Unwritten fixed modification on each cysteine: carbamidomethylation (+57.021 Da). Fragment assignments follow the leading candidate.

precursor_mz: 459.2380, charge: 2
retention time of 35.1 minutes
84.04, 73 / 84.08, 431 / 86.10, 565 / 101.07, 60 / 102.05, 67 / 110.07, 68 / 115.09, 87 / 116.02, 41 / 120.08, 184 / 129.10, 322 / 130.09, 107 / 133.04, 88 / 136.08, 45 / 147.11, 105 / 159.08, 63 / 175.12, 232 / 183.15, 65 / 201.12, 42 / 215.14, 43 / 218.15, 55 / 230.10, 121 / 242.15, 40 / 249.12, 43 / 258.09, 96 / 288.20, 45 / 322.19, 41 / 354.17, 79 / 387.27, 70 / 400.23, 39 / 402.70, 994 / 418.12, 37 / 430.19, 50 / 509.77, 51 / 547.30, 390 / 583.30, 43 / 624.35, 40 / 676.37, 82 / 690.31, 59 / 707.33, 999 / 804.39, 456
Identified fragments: {"707.33": "y5", "402.70": "y6++", "86.10": "imm. L/I", "804.39": "y6", "547.30": "y4", "175.12": "y1", "230.10": "int(PC-CO)", "258.09": "int(PC)", "133.04": "imm. C(cam)", "354.17": "y5++", "387.27": "y3", "183.15": "a2", "690.31": "y5-NH3", "288.20": "y2", "418.12": "int(PCC)"}
Match: LPCCVLR
Assignment confidence: confident, 99%
Competing matches: nothing close
Chemical formula: C38H68N12O10S2
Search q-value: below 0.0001
Source protein: NUP210 Ig-like domain-containing protein (TGME49_297745, S8GJZ6)
Position in protein: 2477-2483
Measured neutral mass: 916.461 Da
Stretches of unproven order: none

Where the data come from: The biological material was derived from Toxoplasma gondii ME49. The sample: strain: ME49; extract: in-gel tryptic digest. The digesting enzyme was trypsin. Data were collected on Orbitrap Eclipse.